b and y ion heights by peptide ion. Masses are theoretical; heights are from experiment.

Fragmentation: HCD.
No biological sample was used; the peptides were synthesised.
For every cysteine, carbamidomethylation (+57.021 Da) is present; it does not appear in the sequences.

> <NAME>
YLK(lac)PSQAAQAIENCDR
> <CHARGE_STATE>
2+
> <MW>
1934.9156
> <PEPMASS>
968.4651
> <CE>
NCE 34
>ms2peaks
175.119[0.571] y1
277.155[0.207] b2
290.146[0.056] y2
477.271[1.000] b3

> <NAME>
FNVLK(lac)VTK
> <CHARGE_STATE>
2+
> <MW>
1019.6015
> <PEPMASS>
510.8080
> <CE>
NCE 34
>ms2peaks
147.113[0.137] y1
248.160[0.343] y2
262.119[1.000] b2
330.718[0.015] y5(2+)
347.229[0.340] y3
361.187[0.124] b3
380.252[0.006] y6(2+)
474.271[0.011] b4
547.345[0.778] y4
660.429[0.843] y5
674.387[0.009] b5
759.497[0.702] y6
873.540[0.390] y7

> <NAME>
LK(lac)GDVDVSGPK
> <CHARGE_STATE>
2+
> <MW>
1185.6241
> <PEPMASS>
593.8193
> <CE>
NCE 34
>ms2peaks
147.113[0.043] y1
244.166[0.051] y2
301.187[0.092] y3
314.207[0.129] b2
371.229[0.017] b3
388.219[0.125] y4
472.240[0.007] b9(2+)
486.256[0.013] b4
487.287[0.095] y5
537.277[0.160] y10(2+)
585.324[0.024] b5
602.314[0.073] y6
701.383[0.116] y7
816.410[0.072] y8
873.431[1.000] y9
1073.547[0.125] y10

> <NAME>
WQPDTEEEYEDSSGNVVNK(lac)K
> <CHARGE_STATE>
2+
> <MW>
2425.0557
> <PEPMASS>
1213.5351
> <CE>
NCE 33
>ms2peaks
315.145[0.580] b2
347.229[0.665] y2
461.272[1.000] y3
560.340[0.561] y4
830.473[0.173] y7
917.505[0.302] y8
1004.537[0.335] y9
1119.564[0.246] y10
1248.607[0.312] y11
1411.670[0.290] y12

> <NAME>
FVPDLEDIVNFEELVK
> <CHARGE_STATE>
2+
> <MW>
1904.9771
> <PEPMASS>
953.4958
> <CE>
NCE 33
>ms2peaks
147.113[0.331] y1
246.181[0.264] y2
247.144[0.223] b2
359.265[0.241] y3
488.308[0.306] y4
617.350[0.270] y5
764.419[0.275] y6
830.427[0.196] y14(2+)
878.462[0.784] y7
977.530[1.000] y8
1028.530[0.123] b9
1090.614[0.382] y9
1205.641[0.696] y10
1334.684[0.548] y11
1418.684[0.067] b12
1447.768[0.306] y12
1562.795[0.188] y13
1659.848[0.315] y14
1660.810[0.279] b14

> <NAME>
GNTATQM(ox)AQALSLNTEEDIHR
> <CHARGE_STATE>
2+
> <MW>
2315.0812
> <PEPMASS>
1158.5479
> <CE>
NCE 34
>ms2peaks
175.119[0.602] y1
273.119[0.313] b3
312.178[0.452] y2
425.262[0.696] y3
445.204[0.192] b5
540.289[0.354] y4
669.331[0.226] y5
899.422[0.208] y7
1013.465[0.405] y8
1126.549[0.401] y9
1213.581[1.000] y10
1326.665[0.512] y11
1397.702[0.456] y12
1525.760[0.241] y13
1596.798[0.321] y14